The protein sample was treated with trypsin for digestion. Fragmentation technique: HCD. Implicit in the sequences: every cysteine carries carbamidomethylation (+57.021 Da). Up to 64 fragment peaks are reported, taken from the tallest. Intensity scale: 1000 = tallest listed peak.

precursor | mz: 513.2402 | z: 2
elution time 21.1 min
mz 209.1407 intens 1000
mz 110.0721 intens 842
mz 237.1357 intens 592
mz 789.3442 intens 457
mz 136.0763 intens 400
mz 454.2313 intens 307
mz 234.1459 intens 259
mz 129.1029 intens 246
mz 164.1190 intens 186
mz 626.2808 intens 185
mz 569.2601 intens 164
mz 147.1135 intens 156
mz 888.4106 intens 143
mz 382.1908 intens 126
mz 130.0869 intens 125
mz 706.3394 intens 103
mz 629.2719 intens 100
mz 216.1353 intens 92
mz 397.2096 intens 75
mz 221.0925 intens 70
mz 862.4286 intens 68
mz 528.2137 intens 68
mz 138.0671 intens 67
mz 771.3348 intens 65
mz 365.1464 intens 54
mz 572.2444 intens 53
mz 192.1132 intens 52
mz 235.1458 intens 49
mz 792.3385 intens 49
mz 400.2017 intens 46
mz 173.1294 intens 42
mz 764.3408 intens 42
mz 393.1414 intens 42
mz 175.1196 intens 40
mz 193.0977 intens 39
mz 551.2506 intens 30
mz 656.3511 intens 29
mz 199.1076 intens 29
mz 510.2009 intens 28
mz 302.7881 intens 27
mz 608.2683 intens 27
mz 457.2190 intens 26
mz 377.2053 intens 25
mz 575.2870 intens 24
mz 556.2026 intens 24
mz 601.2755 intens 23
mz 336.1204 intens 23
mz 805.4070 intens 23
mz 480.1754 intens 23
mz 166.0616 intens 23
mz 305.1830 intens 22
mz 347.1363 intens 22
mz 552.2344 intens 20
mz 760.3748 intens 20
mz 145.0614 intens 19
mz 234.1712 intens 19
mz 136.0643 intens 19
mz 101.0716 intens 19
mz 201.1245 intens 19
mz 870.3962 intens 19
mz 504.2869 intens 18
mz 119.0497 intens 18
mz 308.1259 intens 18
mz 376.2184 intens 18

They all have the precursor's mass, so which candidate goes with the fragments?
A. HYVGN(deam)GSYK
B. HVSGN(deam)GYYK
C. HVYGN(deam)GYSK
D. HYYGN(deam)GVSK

C fits best. b and y ions that find a matching peak: 10 for A, 4 for B, 14 for C and 5 for D.

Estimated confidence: 0.99
Matched peaks:
ion	m/z
a2	209.14
Imm-H	110.07
b2	237.14
y7	789.34
Imm-Y	136.08
y4	454.23
y2	234.15
y1-H2O	129.10
y6	626.28
y5	569.26
y1	147.11
y8	888.41
b3-H2O	382.19
y1-NH3	130.09
b6	629.27
y2-H2O	216.14
y3	397.21
internal YG	221.09
y7-H2O	771.33
b5	572.24
b7	792.34
b3	400.20
a7	764.34
internal YGN(deam)G	393.14
internal YG-CO	193.10
y5-H2O	551.25
y6-H2O	608.27
b4	457.22
a6	601.28
internal YGN(deam)	336.12
y5-NH3	552.23
y8-H2O	870.40
internal GYS	308.13